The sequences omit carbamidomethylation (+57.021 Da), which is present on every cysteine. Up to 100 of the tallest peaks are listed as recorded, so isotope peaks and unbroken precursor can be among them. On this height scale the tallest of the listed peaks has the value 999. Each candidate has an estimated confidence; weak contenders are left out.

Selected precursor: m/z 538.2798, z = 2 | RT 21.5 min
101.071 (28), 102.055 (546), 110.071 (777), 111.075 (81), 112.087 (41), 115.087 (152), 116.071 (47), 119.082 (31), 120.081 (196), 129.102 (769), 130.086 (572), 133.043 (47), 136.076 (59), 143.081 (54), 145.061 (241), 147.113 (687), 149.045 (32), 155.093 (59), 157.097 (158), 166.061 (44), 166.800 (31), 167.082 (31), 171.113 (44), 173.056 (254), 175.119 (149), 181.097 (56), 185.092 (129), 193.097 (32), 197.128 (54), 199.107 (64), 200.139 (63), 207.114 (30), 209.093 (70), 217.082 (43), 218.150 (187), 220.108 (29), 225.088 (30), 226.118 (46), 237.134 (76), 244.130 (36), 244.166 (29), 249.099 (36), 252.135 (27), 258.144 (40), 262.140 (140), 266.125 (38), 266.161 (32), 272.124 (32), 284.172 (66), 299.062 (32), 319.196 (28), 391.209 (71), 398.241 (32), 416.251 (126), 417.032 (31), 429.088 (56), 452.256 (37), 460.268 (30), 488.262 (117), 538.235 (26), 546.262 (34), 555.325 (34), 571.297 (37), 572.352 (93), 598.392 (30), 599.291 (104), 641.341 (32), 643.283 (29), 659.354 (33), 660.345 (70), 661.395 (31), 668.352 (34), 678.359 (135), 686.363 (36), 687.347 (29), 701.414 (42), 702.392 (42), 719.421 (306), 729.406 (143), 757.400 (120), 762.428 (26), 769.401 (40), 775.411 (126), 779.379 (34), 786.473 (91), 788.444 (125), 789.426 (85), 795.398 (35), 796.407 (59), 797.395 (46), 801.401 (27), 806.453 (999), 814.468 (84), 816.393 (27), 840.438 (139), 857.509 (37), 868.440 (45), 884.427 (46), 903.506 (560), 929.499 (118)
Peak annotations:
147.113: y1
218.150: y2
319.196: y3
416.251: y4
572.352: y5
719.421: y6
806.453: y7
903.506: y8
452.256: y8 2+
173.056: b1
129.102: y1-H2O
130.086: y1-NH3
200.139: y2-H2O
398.241: y4-H2O
555.325: y5-NH3
701.414: y6-H2O
702.392: y6-NH3
788.444: y7-H2O
789.426: y7-NH3
643.283: b5-NH3
145.061: a1
157.097: PS-CO internal
167.082: PS-H2O internal
171.113: PT-CO internal
181.097: PT-H2O internal
185.092: PS internal
199.107: PT internal
391.209: SFR internal
488.262: PSFR internal
686.363: PSFRPT internal
102.055: imm E
112.087: imm R-NH3
120.081: imm F
Matches:
* [Carbamyl]-EPSFRPTAK 99%
Modifications: carbamylation on the N-terminus; Calculated mass: 1074.5458 Da; Matched intensity: 60%; Bond coverage: 8 of 8; From protein: Serine/threonine-protein kinase 24 (STK24, Q9Y6E0); Protein positions: 270-278; Taxon: Homo sapiens; Residues whose order the peaks leave open: none

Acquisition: Taxonomy: Homo sapiens. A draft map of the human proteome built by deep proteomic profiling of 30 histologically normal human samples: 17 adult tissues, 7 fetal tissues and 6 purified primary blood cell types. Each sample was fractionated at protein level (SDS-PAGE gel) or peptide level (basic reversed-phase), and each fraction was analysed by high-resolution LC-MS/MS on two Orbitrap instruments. Recorded for this sample: clinical group: histologically normal; time: adult; material: platelets; extract: basic reversed-phase peptide fractionation; method: basic reversed-phase fractionation, LTQ Orbitrap Velos; fraction: 24. Digestion protease: trypsin. Fragmentation method: HCD.